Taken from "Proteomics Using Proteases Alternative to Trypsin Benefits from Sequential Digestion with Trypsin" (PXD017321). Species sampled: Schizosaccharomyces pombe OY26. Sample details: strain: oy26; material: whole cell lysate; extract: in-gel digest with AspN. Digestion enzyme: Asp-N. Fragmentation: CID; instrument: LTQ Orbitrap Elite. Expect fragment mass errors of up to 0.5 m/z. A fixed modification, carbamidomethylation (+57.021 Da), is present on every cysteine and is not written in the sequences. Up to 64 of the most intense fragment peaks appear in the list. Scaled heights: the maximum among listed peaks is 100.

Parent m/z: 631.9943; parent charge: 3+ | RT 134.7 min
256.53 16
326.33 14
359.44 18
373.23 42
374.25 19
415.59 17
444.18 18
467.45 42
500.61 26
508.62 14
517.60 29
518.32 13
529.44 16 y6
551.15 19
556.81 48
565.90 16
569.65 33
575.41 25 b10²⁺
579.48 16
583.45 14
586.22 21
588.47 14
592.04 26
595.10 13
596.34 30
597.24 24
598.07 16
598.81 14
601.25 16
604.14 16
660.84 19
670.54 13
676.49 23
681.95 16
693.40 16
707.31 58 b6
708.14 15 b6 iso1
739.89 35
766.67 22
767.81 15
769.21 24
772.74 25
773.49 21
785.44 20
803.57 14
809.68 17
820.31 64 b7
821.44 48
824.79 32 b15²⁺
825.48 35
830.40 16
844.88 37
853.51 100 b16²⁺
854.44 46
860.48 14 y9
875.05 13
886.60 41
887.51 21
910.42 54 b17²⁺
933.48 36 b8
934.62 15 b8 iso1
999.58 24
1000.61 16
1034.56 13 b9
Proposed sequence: DSVEYIIITDSEGILGIG
Confidence in the match: 0.90
Calculated monoisotopic mass: 1892.9619 Da
Error: -0.4 ppm
Explained intensity: 27%
Bonds covered: 9 of 17
From protein: NAD-dependent malic enzyme (mae2, P40375)
Location: 147-164
Species: Schizosaccharomyces pombe
Precursor neutral mass: 1892.961 Da
Order taken from the database: D1-I6, S11-E12, G13-L15